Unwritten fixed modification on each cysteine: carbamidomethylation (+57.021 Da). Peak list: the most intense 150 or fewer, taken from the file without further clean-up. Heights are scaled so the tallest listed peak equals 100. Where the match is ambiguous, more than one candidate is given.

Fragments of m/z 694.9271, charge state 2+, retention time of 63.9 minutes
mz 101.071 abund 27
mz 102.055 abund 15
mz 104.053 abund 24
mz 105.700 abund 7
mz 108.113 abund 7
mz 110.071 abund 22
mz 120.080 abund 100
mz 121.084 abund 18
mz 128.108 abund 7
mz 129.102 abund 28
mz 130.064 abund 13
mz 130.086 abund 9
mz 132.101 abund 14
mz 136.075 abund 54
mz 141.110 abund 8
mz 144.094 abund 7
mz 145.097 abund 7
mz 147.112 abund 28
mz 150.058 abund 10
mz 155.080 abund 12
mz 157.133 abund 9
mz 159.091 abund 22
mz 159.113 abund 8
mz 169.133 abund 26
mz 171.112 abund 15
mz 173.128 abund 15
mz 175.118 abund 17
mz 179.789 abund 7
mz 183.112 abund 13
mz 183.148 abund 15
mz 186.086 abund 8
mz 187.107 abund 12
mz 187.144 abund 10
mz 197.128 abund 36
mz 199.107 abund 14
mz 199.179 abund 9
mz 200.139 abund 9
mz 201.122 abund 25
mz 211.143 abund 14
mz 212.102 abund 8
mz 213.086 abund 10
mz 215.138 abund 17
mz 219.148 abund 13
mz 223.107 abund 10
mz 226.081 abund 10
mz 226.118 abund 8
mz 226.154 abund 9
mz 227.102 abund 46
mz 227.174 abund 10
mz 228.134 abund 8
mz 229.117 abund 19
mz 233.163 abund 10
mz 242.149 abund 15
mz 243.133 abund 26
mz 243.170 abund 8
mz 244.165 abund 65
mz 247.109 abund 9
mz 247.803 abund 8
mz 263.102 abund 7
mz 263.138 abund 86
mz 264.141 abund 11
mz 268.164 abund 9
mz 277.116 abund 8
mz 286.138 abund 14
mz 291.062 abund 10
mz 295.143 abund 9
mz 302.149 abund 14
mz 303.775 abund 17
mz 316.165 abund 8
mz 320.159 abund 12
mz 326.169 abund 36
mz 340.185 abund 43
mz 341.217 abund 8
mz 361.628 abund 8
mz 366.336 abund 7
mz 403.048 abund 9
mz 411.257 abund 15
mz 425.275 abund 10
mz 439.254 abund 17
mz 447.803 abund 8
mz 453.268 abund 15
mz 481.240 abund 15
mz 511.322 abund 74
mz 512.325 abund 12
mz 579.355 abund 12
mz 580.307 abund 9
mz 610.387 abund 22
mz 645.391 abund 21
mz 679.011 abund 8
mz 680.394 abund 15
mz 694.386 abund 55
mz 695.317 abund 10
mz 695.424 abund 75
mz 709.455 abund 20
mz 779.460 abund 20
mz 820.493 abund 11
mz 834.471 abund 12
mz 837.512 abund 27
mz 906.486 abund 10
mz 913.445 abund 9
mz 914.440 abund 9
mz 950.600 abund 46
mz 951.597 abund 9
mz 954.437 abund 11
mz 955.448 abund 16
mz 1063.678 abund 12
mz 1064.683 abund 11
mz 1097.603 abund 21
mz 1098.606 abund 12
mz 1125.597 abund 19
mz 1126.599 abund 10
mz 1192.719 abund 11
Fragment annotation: 147.112 = y1, 244.165 = y2, 511.322 = y5, 610.387 = y6, 709.455 = y7, 837.512 = y8, 950.600 = y9, 1063.678 = y10, 1192.719 = y11, 645.391 = y12 2+, 197.128 = b2, 326.169 = b3, 439.254 = b4, 680.394 = b6, 779.460 = b7, 129.102 = y1-H2O, 130.086 = y1-NH3, 226.154 = y2-H2O, 820.493 = y8-NH3, 169.133 = a2, 411.257 = a4, 268.164 = int. PGL, 340.185 = int. PEI, 341.217 = int. IQV, 453.268 = int. PEII, 101.071 = imm Q, 102.055 = imm E, 512.325 = y5 13C, 951.597 = y9 13C, 1064.683 = y10 13C
Rank 1: VPEIIQVVPGLPK 99%
Mods: none; Monoisotopic mass: 1387.8439 Da; Precursor mass error: -3.1 ppm; Protein: Acetyl-coenzyme A synthetase (LOC116287700, A0A6P8H1G6); Residues: 611-623; Measured neutral mass: 1387.840 Da; Peptide ends: one end was not made by the enzyme; Order not shown by the fragments: P9-L11

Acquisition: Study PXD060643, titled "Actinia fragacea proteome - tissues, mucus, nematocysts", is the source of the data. The sample was prepared from Actinia fragacea. Experimental condition: extract: SDT buffer protein extract, trypsin digest. The digesting enzyme was trypsin. Tandem mass spectra were obtained on Q Exactive HF by means of HCD fragmentation.